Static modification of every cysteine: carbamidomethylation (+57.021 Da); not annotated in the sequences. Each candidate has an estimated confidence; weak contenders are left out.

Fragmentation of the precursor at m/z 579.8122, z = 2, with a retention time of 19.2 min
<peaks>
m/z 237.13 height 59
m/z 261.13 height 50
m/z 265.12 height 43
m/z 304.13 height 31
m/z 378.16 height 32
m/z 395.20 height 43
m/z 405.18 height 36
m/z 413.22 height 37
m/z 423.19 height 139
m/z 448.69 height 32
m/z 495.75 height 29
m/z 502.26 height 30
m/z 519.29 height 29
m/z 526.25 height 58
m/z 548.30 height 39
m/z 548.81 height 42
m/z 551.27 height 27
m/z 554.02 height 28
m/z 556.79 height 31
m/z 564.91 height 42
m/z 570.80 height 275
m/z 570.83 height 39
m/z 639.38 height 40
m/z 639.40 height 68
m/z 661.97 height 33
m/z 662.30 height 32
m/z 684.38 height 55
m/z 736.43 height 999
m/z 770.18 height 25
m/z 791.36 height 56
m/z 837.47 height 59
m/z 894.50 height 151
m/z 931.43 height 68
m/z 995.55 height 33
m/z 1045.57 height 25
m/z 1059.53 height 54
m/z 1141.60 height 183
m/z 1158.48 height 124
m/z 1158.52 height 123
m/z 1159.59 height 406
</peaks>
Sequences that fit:
- YTGTPPPNLAK (prob. 99%)
Matched intensity: 50%
Assigned peaks: 237.13: a2; 265.12: b2; 304.13: b3-H2O; 423.19: b4; 519.29: int. PPPNL; 570.80: prec-H2O++; 639.38: y6; 736.43: y7; 837.47: y8; 894.50: y9; 995.55: y10

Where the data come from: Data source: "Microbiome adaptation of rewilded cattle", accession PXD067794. This sample is of Bos taurus origin. Experimental condition: material: feces; setting: rewilded free-ranging herd, forest and coastal foraging; extract: microbial cell protein, in-gel tryptic digest. Proteins were cut into peptides with trypsin. Instrument of acquisition: timsTOF Pro.